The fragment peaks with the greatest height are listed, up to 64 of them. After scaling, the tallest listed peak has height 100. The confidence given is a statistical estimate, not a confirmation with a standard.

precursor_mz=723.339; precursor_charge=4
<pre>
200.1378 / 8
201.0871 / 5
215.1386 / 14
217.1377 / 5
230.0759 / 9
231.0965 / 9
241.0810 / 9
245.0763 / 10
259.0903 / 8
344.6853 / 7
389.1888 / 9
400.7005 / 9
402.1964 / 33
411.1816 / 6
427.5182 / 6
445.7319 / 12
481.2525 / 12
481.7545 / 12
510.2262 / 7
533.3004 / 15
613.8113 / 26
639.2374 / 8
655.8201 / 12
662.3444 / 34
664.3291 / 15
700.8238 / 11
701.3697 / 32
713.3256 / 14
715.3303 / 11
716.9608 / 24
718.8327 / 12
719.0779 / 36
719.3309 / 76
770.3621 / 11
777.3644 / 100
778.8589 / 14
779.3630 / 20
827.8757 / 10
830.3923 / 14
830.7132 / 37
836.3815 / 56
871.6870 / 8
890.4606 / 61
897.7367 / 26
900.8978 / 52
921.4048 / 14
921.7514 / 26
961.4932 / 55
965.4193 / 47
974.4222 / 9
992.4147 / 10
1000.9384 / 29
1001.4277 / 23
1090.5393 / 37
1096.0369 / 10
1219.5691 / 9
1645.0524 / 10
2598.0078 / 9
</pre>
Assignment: KASN(deam)GNARPETVTNDDEEALDEETKR
Confidence: 0.95
Also possible: -
Modified residues: deamidation on N4; Calculated mass: 2889.3224 Da; Matched intensity: 77%; Protein's organism: Homo sapiens; Order not fixed by the main ion series: S3-N4, G5-R8, P9-V12, N14-D15, E23-R26
Peak annotations: y4 at 533.3004, y5 at 662.3444, y6 at 777.3644, y6²⁺ at 389.1888, y7 at 890.4606, y7²⁺ at 445.7319, y8 at 961.4932, y8²⁺ at 481.2525, y9 at 1090.5393, y10 at 1219.5691, y22³⁺ at 830.3923, y24³⁺ at 897.7367, y25³⁺ at 921.4048, b2 at 200.1378, b4 at 402.1964, b8²⁺ at 400.7005, b12²⁺ at 613.8113, b13²⁺ at 664.3291, b15²⁺ at 778.8589, b16²⁺ at 836.3815, b17²⁺ at 900.8978, b18²⁺ at 965.4193, b19²⁺ at 1000.9384, b13-NH3²⁺ at 655.8201, b15-NH3²⁺ at 770.3621, b16-NH3²⁺ at 827.8757, b19-NH3²⁺ at 992.4147, parent-H2O⁴⁺ at 718.8327, parent-NH3⁴⁺ at 719.0779, internal EA at 201.0871, internal ND at 230.0759, internal ET at 231.0965, internal EE-H2O at 241.0810, internal DE at 245.0763, internal EE at 259.0903, y8²⁺ isotope at 481.7545, parent-NH3⁴⁺ isotope at 719.3309, b15²⁺ isotope at 779.3630

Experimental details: Sample source (organism): Homo sapiens. Experimental condition: strain: LoVo. Proteins were cut into peptides with trypsin. The spectra were recorded with HCD fragmentation.